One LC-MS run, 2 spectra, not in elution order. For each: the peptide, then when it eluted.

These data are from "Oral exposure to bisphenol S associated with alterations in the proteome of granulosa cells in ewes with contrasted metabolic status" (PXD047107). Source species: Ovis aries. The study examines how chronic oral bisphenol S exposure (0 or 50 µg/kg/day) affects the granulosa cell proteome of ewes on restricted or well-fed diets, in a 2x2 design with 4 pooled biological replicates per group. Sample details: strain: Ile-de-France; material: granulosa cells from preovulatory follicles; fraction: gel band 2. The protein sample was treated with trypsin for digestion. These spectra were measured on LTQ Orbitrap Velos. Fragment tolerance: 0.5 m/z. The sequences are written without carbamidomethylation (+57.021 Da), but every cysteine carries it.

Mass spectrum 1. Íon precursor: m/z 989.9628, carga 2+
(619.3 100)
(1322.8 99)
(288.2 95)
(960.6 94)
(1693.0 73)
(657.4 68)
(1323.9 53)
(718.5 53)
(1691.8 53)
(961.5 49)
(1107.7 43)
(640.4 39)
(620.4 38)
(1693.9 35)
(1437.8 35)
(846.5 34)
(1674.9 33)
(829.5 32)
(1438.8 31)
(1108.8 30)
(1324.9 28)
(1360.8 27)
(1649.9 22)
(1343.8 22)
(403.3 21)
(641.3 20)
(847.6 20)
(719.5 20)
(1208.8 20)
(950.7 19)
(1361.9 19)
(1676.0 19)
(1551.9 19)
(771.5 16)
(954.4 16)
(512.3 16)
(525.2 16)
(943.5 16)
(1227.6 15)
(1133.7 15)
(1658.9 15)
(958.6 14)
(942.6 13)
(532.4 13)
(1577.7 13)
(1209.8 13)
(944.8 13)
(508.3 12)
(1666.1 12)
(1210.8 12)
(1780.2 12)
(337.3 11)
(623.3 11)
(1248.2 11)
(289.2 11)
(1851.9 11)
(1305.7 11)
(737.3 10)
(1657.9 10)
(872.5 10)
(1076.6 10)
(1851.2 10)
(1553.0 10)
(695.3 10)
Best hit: KANNNDNTFNQVSEDLR
Certainty: near certain
Peak assignments:
m/z 288.2: y2
m/z 403.3: y3
m/z 532.4: y4
m/z 619.3: y5
m/z 718.5: y6
m/z 846.5: y7
m/z 960.6: y8
m/z 1107.7: y9
m/z 1208.8: y10
m/z 1322.8: y11
m/z 1437.8: y12
m/z 1551.9: y13
m/z 1666.1: y14
m/z 1851.2: y16
m/z 657.4: b6
m/z 771.5: b7
m/z 872.5: b8
m/z 1133.7: b10
m/z 1360.8: b12
m/z 1691.8: b15
m/z 829.5: y7-NH3
m/z 942.6: y8-H2O
m/z 943.5: y8-NH3
m/z 1305.7: y11-NH3
m/z 525.2: b5-NH3
m/z 640.4: b6-NH3
m/z 1343.8: b12-NH3
m/z 620.4: y5 iso1
m/z 641.3: b6-NH3 iso1
m/z 719.5: y6 iso1
m/z 847.6: y7 iso1
m/z 961.5: y8 iso1
m/z 1108.8: y9 iso1
m/z 1209.8: y10 iso1
m/z 1323.9: y11 iso1
m/z 1361.9: b12 iso1
m/z 1438.8: y12 iso1
m/z 1553.0: y13 iso1
RT (min): 38.9

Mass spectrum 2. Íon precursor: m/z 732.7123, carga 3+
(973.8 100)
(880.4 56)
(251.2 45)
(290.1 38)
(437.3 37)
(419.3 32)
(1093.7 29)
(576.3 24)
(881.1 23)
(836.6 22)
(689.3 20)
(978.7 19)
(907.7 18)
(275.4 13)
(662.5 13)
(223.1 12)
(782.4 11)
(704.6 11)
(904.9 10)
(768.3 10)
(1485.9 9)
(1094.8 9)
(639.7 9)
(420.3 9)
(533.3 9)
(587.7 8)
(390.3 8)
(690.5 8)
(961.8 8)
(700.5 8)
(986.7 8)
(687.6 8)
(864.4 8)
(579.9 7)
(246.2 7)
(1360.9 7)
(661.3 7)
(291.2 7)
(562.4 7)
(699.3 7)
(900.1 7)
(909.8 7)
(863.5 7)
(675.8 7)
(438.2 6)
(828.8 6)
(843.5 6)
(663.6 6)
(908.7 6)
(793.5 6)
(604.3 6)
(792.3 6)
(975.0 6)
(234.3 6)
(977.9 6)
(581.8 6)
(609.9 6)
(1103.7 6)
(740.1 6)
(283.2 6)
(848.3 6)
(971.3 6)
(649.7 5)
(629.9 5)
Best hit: HLWPQGPSTVDAAFLWDKK
Certainty: near certain
Peak assignments:
m/z 275.4: y2
m/z 390.3: y3
m/z 576.3: y4
m/z 689.3: y5
m/z 836.6: y6
m/z 907.7: y7
m/z 978.7: y8
m/z 1093.7: y9
m/z 768.3: y14++
m/z 880.4: y16++
m/z 973.8: y17++
m/z 649.7: y17+++
m/z 251.2: b2
m/z 437.3: b3
m/z 662.5: b5
m/z 1103.7: b10
m/z 609.9: b11++
m/z 1360.9: b13
m/z 961.8: b17++
m/z 223.1: a2
m/z 438.2: b3 iso1
m/z 663.6: b5 iso1
m/z 690.5: y5 iso1
m/z 908.7: y7 iso1
m/z 1094.8: y9 iso1
RT (min): 72.4